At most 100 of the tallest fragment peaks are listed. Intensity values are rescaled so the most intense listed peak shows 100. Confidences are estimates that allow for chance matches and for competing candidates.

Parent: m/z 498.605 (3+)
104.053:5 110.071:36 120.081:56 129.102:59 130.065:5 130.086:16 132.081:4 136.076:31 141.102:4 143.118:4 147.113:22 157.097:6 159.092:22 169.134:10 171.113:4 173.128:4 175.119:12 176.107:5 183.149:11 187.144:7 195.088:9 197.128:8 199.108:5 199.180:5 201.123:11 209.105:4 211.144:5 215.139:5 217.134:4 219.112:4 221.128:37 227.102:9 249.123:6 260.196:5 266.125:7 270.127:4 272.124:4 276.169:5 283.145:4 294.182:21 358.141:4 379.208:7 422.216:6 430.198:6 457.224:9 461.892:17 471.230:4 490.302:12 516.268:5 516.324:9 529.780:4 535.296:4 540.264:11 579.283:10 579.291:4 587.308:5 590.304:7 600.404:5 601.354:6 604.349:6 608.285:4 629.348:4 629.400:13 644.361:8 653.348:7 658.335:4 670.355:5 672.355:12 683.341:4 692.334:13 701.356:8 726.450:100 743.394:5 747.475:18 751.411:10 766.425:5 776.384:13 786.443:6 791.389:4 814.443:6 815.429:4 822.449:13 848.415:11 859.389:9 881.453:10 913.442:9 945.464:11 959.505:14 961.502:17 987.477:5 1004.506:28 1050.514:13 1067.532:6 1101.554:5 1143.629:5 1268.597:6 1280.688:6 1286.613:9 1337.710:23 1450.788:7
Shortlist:
1. [+43.0058]-IGHALHAFNPVFK: highly likely
Molecular formula: C71H104N20O16
Monoisotopic mass: 1492.7939 Da
Intensity explained: 37%
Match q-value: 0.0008
Source protein: Phytanoyl-CoA dioxygenase (NEMVEDRAFT_v1g164778, A7S038)
Precursor neutral mass: 1492.793 Da
Order not fixed by the main ion series: none
Fragment ions: 110.071 (H immonium), 120.081 (F immonium), 129.102 (a1), 130.086 (y1-NH3), 147.113 (y1), 157.097 (b1), 197.128 (y3++), 266.125 (internal GHA), 276.169 (y2-H2O), 294.182 (y2), 379.208 (internal GHAL), 422.216 (b4), 490.302 (y4), 535.296 (b5), 604.349 (y5), 644.361 (a6), 672.355 (b6), 743.394 (b7), 751.411 (y6), 822.449 (y7), 959.505 (y8), 987.477 (b9-NH3), 1004.506 (b9), 1101.554 (b10), 1143.629 (y10), 1280.688 (y11), 1337.710 (y12)

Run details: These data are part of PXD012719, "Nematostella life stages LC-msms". Species: Nematostella vectensis. The digesting enzyme was trypsin. Instrument | Q Exactive. Processing: isotope clusters collapsed and converted to charge 1; other peaks left as measured.